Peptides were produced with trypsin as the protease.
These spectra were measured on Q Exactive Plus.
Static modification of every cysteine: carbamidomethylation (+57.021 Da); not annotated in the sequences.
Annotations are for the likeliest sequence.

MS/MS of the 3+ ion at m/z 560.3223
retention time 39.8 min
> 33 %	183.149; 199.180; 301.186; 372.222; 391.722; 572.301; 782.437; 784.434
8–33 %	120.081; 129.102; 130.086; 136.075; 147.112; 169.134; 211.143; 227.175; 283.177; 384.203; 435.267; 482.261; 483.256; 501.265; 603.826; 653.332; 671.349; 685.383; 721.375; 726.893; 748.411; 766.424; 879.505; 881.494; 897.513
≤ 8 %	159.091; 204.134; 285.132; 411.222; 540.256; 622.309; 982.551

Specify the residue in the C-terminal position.
Lysine, K.

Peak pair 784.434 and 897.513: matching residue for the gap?
Measured gap 113.079 versus residue mass 113.084: a match to leucine or isoleucine (L/I).

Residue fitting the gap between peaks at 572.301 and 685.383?
Gap: 113.082 | Match: leucine or isoleucine (L/I) | Residue mass: 113.084

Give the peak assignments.
y1 at 147.112, y2 at 204.134, y3 at 301.186, y4 at 372.222, y5 at 501.265, y6 at 572.301, y7 at 685.383, y8 at 782.437, y8²⁺ at 391.722, y10 at 982.551, y12²⁺ at 603.826, y14²⁺ at 726.893, b2 at 227.175, b7 at 784.434, b8 at 897.513, y1-H2O at 129.102, y1-NH3 at 130.086, y3-H2O at 283.177, y5-H2O at 483.256, b7-H2O at 766.424, b8-H2O at 879.505, a2 at 199.180, internal LP-CO at 183.149, internal LP at 211.143, internal FH at 285.132, internal VFH at 384.203, internal PIAE at 411.222, internal PIAEA at 482.261, F immonium at 120.081

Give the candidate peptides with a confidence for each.
LLVFHSSLPIAEAPGK
Posterior probability: 0.99
Not ruled out: none found

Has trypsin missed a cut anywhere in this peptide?
Count: 0.